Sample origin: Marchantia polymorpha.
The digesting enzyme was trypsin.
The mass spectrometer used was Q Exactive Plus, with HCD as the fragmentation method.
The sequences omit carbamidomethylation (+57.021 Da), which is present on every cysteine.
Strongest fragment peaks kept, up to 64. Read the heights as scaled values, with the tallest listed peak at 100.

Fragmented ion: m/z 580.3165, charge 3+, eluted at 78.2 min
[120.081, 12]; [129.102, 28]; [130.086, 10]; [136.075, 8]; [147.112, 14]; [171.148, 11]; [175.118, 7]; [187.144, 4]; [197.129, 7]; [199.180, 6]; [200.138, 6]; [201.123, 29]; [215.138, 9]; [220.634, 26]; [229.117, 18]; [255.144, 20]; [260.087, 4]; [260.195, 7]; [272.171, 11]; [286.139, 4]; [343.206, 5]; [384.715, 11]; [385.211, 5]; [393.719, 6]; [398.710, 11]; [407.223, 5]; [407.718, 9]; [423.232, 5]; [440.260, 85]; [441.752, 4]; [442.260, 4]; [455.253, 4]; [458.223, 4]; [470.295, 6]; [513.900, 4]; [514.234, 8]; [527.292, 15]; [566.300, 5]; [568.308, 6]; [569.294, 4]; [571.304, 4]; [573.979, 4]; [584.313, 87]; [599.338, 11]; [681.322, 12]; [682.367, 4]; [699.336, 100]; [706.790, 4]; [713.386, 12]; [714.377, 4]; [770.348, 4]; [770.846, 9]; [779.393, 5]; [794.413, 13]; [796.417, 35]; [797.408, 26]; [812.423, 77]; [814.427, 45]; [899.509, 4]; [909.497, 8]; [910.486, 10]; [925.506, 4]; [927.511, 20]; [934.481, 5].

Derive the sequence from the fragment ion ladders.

The neutral mass of the precursor (m/z 580.3165, 3+) is 1737.928 Da.

From the C-terminus, the y series, with water plus one proton (19.018) as its origin:
y1 175.118: +156.100 = R
y2 272.171: +97.053 = P
y3 343.206: +71.035 = A
y4 440.260: +97.054 = P
y5 527.292: +87.032 = S
y6 584.313: +57.021 = G
y7 699.336: +115.023 = D
y8 812.423: +113.087 = L/I
y9 925.506: +113.083 = L/I
Subtracting the last y ion from MH+: 813.43 = a gap, not read here

b series, reading in from the N-terminus, initial value a proton (1.007):
b2 229.117: +228.110 = maybe D + L/I, or E + V, or M + P; order not shown
b4 470.295: +241.178 = maybe K + L/I; order not shown
b5 599.338: +129.043 = E
b6 713.386: +114.048 = N
b7 814.427: +101.041 = T
b8 927.511: +113.084 = L/I

The steps fix <gap 228.110><gap 241.178>ENTLLDGSPAPR, where a mass stands for residues that they leave open. L stands for leucine or isoleucine, which have the same mass.

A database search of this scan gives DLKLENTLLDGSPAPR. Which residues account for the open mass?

The gap of 228.110 is DL, calculated 228.111.
The gap of 241.178 is KL, calculated 241.179.
Its calculated mass is 1737.926 Da, and the precursor gives 1737.928.

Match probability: 0.99
Ion assignments: {"y1": 175.118, "internal TL-CO": 187.144, "internal TL-H2O": 197.129, "a2": 201.123, "internal TL": 215.138, "y4 2+": 220.634, "b2": 229.117, "y2-NH3": 255.144, "internal DGS": 260.087, "y2": 272.171, "internal LDG": 286.139, "y3": 343.206, "b7-H2O 2+": 398.710, "b7 2+": 407.718, "y4-NH3": 423.232, "y4": 440.260, "b8-H2O 2+": 455.253, "internal LENT": 458.223, "b4": 470.295, "y5": 527.292, "y6-H2O": 566.300, "y6": 584.313, "b5": 599.338, "y7-H2O": 681.322, "y7": 699.336, "b6": 713.386, "y8-H2O": 794.413, "b7-H2O": 796.417, "b7-NH3": 797.408, "y8": 812.423, "b7": 814.427, "b8-H2O": 909.497, "b8-NH3": 910.486, "y9": 925.506, "b8": 927.511}